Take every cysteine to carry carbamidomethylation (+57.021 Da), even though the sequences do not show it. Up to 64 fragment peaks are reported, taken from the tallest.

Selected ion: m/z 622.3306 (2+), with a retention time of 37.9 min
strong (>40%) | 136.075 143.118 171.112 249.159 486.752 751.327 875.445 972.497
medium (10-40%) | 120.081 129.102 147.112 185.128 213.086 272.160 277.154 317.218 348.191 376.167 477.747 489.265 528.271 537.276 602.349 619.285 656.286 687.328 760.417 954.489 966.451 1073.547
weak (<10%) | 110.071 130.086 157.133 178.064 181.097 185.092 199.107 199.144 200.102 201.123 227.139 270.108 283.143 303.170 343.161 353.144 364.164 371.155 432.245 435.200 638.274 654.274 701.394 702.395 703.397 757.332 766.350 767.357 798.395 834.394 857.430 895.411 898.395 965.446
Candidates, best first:
* AVTPDGTLGDGLK, 0.99
Mods: none; Matched intensity: 64%; Backbone bonds with an ion: 10 of 12; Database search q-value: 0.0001; Protein: Basic proline-rich protein-like (LOC116304569, A0A6P8IVP7); Measured neutral mass: 1242.647 Da
Annotated peaks: {"129.102": "y1-H2O", "130.086": "y1-NH3", "143.118": "a2", "147.112": "y1", "171.112": "b2", "181.097": "internal TP-H2O", "185.092": "internal PD-CO", "199.107": "internal TP", "201.123": "internal VT", "213.086": "internal PD", "270.108": "internal PDG", "272.160": "b3", "317.218": "y3", "343.161": "internal LGDG", "371.155": "internal TPDG", "432.245": "y4", "477.747": "y10-H2O++", "486.752": "y10++", "489.265": "y5", "528.271": "y11-H2O++", "537.276": "y11++", "602.349": "y6", "703.397": "y7", "760.417": "y8", "857.430": "y9-H2O", "875.445": "y9", "954.489": "y10-H2O", "966.451": "b11-H2O", "972.497": "y10", "1073.547": "y11"}
Likely interfering peptide: YIAGAFPSACGK (2+, m/z 621.30): b2 277.154, b3 348.191, y3 364.164, y4 435.200, y6 619.285, y7 766.350, y10 965.446

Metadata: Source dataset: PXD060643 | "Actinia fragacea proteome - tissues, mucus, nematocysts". The biological material was derived from Actinia fragacea. Sample details: material: nematocysts; extract: SDT buffer protein extract, trypsin digest. Enzymatic digestion was performed using trypsin. The data come from Q Exactive HF.